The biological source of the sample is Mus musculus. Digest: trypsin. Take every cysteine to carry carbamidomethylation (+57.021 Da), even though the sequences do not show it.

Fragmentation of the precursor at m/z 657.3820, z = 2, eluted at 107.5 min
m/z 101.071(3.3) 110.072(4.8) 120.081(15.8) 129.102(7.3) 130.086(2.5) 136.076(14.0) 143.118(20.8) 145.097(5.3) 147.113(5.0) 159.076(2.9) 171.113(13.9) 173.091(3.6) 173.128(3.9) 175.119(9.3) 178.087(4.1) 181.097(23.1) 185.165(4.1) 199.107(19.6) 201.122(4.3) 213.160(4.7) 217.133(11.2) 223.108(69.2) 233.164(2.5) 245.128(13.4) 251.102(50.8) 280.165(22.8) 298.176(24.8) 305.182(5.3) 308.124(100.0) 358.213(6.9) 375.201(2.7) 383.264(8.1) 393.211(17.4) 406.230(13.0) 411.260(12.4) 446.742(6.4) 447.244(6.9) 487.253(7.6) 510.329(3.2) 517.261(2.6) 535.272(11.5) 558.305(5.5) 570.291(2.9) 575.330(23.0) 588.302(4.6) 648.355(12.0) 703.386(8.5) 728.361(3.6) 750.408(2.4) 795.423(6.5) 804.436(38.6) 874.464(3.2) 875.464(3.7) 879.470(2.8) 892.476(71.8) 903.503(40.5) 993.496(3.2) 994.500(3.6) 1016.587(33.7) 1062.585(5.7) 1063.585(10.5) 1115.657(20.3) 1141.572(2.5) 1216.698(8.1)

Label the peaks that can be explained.
  101.071 imm(Q)
  120.081 imm(F)
  171.113 a2
  175.119 y1
  181.097 b2-18
  199.107 b2
  280.165 b3-18
  298.176 b3
  383.264 a4
  411.260 b4
  510.329 b5
  558.305 y5-17
  575.330 y5
  703.386 y6
  804.436 y7
  903.503 y8
  1016.587 y9
  1115.657 y10
  1216.698 y11

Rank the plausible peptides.
PTVIVTQPGFVR
Estimated confidence: 99%

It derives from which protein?
Placenta-specific gene 8 protein (Plac8, Q9JI48), residues 5 to 16.

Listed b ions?
b2, b3, b4 and b5.